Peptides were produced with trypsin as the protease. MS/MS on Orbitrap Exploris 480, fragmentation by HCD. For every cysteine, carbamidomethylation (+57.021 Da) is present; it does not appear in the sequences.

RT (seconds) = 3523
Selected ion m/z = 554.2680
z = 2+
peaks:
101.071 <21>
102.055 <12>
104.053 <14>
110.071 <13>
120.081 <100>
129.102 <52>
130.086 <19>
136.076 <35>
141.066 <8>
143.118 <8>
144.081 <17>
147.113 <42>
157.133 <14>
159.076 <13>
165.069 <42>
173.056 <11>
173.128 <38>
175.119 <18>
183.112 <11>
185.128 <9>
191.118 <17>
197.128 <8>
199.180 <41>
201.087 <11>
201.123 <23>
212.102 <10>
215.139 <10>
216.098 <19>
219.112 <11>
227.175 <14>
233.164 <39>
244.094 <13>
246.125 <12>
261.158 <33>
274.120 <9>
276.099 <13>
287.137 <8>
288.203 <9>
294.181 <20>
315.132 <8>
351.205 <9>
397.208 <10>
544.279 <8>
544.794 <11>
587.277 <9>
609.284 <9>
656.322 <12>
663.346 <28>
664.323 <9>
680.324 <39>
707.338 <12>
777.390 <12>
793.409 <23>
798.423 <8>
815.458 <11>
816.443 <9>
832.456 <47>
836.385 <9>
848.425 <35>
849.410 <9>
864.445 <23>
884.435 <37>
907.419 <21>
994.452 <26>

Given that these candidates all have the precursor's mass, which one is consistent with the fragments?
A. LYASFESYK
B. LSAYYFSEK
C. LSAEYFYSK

C

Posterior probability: 90%
Ion assignments: 102.055 imm. E, 120.081 imm. F, 129.102 y1-H2O, 130.086 y1-NH3, 136.076 imm. Y, 147.113 y1, 173.128 a2, 183.112 b2-H2O, 201.123 b2, 397.208 y3, 544.279 y4, 707.338 y5, 836.385 y6, 907.419 y7, 994.452 y8